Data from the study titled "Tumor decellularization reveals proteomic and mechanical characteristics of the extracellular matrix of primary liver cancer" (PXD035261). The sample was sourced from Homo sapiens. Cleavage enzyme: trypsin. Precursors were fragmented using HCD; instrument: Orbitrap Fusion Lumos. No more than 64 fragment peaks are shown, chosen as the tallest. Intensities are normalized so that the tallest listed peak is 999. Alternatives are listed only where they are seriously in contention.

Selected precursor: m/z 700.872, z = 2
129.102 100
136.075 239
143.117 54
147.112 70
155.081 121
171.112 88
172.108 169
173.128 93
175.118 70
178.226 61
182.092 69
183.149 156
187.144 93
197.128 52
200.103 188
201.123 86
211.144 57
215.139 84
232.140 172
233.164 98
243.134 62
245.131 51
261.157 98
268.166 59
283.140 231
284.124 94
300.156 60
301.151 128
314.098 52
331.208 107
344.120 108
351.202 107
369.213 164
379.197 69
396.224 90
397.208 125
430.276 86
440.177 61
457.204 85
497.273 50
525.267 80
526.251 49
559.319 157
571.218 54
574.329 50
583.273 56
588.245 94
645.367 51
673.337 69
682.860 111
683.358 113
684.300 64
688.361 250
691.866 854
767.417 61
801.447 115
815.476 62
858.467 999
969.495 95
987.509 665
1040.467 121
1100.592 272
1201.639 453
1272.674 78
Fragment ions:
| m/z | ion |
|---|---|
| 143.117 | internal GL-CO |
| 171.112 | internal GL |
| 172.108 | a2+ |
| 175.118 | y1+ |
| 182.092 | b2-H2O+ |
| 187.144 | internal TL-CO |
| 197.128 | internal TL-H2O |
| 200.103 | b2+ |
| 215.139 | internal TL |
| 232.140 | y2+ |
| 243.134 | internal LE |
| 283.140 | b3-H2O+ |
| 284.124 | b3-NH3+ |
| 300.156 | internal LEG |
| 301.151 | b3+ |
| 331.208 | y3+ |
| 396.224 | b4-H2O+ |
| 397.208 | b4-NH3+ |
| 430.276 | y4+ |
| 525.267 | b5-H2O+ |
| 526.251 | b5-NH3+ |
| 559.319 | y5+ |
| 583.273 | b6-NH3+ |
| 688.361 | y6+ |
| 691.866 | parent-H2O++ |
| 801.447 | y7+ |
| 858.467 | y8+ |
| 969.495 | y9-H2O+ |
| 987.509 | y9+ |
| 1100.592 | y10+ |
| 1201.639 | y11+ |
| 1272.674 | y12+ |
Possible identities:
1. QATLEGLQ[+0.9840]EVVGR | confident, 99%
Molecular formula: C59H101N17O22
Intensity explained: 68%
Cleavages seen: 12 of 12
From protein: EMILIN-1 (EMILIN1, Q9Y6C2)
Organism: Homo sapiens
Neutral mass: 1399.729 Da